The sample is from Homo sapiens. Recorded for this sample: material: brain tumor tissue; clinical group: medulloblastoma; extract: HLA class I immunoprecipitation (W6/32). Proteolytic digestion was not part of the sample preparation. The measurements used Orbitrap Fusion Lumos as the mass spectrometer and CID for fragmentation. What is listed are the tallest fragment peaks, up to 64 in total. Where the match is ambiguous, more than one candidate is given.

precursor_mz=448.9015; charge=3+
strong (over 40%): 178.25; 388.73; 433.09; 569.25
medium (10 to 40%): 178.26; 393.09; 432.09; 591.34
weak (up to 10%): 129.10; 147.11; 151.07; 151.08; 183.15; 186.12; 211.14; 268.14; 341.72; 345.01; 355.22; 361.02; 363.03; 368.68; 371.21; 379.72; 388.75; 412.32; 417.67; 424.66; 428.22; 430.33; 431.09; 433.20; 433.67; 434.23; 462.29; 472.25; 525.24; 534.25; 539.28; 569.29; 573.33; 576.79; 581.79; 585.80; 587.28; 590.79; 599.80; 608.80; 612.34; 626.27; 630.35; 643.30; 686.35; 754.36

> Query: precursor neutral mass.
It comes to 1343.683 Da, via (m/z − 1.00728) × 3.

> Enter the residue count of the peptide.
Residues: 11.

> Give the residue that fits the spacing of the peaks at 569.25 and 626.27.
Here the gap is 57.02, a match for glycine (G) with its residue mass of 57.02.

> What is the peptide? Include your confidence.
#1 (pyro)-QRWDGKETTIK (0.99)

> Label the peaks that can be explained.
ion	m/z
y1	147.11
y4	462.29
y5	591.34
y7++	388.73
y9++	539.28
b2	268.14
b4	569.25
b5	626.27
b6	754.36
b10++	599.80
y1-H2O	129.10
y5-H2O	573.33
y7-H2O++	379.72
b6-H2O++	368.68
b7-H2O++	433.20
b9-H2O++	534.25
b10-H2O++	590.79
int(GK)	186.12